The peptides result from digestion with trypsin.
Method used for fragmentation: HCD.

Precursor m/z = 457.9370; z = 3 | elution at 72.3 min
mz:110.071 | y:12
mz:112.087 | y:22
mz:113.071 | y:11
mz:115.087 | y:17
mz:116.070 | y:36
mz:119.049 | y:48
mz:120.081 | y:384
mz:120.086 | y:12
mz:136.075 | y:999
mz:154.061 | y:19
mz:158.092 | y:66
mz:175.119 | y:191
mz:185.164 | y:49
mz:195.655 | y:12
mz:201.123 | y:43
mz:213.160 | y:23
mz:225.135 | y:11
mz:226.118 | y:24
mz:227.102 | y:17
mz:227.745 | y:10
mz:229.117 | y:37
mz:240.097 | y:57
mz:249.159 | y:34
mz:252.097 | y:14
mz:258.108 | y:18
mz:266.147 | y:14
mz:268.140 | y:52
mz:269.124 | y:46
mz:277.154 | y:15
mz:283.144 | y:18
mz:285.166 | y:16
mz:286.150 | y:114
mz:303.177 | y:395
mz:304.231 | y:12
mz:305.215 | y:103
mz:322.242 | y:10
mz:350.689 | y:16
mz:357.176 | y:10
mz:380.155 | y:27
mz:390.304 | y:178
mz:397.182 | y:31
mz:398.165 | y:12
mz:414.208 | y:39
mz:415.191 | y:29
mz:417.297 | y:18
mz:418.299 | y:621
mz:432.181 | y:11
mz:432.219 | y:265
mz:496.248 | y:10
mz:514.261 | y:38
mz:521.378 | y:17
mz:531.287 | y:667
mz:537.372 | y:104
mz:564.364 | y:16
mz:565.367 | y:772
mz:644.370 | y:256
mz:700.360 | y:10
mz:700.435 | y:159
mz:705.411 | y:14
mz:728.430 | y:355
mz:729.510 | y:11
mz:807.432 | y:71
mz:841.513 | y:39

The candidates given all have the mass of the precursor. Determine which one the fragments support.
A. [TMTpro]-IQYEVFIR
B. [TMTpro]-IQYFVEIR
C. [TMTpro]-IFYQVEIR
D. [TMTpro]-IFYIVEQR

(D)
b and y ions matched: 2 for A, 2 for B, 6 for C and 11 for D.

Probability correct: 99%
Peak identities: immonium R-NH3 (112.087) | immonium F (120.081) | immonium Y (136.075) | y1-NH3 (158.092) | y1 (175.119) | internal IV-CO (185.164) | internal VE-CO (201.123) | internal IV (213.160) | internal VE (229.117) | internal EQ-H2O (240.097) | internal YI-CO (249.159) | internal EQ (258.108) | y4^2 (266.147) | internal YI (277.154) | y2-H2O (285.166) | y2-NH3 (286.150) | y2 (303.177) | cleaved tag (305.215) | internal VEQ (357.176) | a1 (390.304) | y3-H2O (414.208) | y3-NH3 (415.191) | b1 (418.299) | y3 (432.219) | y4-NH3 (514.261) | y4 (531.287) | a2 (537.372) | b2 (565.367) | y5 (644.370) | a3 (700.435) | b3 (728.430) | y6 (807.432) | b4 (841.513)